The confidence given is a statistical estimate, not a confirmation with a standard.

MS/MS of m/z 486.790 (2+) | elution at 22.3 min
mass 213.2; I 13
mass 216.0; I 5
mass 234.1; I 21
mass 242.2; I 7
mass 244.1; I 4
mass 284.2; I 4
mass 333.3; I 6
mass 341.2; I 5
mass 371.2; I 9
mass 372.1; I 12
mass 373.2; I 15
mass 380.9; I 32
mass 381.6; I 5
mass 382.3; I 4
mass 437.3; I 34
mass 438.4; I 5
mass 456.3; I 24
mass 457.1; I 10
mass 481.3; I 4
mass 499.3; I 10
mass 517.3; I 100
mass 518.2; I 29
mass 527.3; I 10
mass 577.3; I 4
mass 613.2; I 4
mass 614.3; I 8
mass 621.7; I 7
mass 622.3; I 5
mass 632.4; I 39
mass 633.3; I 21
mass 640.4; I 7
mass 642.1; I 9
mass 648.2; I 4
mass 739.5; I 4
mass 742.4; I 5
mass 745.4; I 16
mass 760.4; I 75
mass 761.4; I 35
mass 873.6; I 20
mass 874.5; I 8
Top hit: VLKDPSVSK
Posterior probability: 99%
Residues the ladder does not order: P5-S6, S8-K9
Peaks accounted for: 234.1: y2, 333.3: y3, 517.3: y5, 632.4: y6, 760.4: y7, 380.9: y7^2, 873.6: y8, 437.3: y8^2, 213.2: b2, 341.2: b3, 456.3: b4, 640.4: b6, 739.5: b7, 216.0: y2-H2O, 499.3: y5-H2O, 614.3: y6-H2O, 742.4: y7-H2O, 622.3: b6-H2O, 457.1: b4+i, 518.2: y5+i, 633.3: y6+i, 761.4: y7+i, 874.5: y8+i

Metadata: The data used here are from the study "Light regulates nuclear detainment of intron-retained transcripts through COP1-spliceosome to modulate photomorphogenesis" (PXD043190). The sample is from Arabidopsis thaliana. The sample: genotype: DCS6 overexpression (YFP tag); treatment: immunoprecipitation bait DCS6 (YFP tag). Proteins were subjected to digestion with trypsin. For these measurements the instrument was Orbitrap Fusion and fragmentation was done by HCD. Expect fragment mass errors of up to 0.5 m/z.